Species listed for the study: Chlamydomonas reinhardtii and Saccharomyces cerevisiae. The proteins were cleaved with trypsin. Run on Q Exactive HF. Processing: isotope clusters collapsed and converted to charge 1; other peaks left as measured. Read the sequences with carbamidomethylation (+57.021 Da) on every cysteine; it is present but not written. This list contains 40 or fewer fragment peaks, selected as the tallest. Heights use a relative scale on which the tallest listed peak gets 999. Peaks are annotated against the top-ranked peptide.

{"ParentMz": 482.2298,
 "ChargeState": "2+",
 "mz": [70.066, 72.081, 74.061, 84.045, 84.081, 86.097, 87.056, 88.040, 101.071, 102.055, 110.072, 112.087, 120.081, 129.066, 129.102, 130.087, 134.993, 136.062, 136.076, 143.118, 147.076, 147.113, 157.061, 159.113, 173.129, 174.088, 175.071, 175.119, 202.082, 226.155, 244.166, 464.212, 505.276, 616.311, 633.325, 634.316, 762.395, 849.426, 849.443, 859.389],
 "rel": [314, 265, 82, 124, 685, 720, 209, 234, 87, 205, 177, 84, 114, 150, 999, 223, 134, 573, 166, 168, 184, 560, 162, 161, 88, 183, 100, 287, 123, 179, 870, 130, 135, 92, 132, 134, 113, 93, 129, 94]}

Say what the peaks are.
y1 +K: 147.113
y2 +P: 244.166
y4 +FN: 505.276
b2 +NS: 202.082
y1-H2O: 129.102
y1-NH3: 130.087
y2-H2O: 226.155
y5-NH3: 616.311
a1: 87.056
a2: 174.088
immonium P: 70.066
immonium E-H2O: 84.045
immonium K-NH3: 84.081
immonium Q: 101.071
immonium E: 102.055
immonium F: 120.081

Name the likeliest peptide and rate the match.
{"NSEQFNPK": "confident, 99%"}

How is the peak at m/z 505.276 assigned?
m/z 505.276 is due to y4, that is, the last 4 residues (FNPK), charge 1+.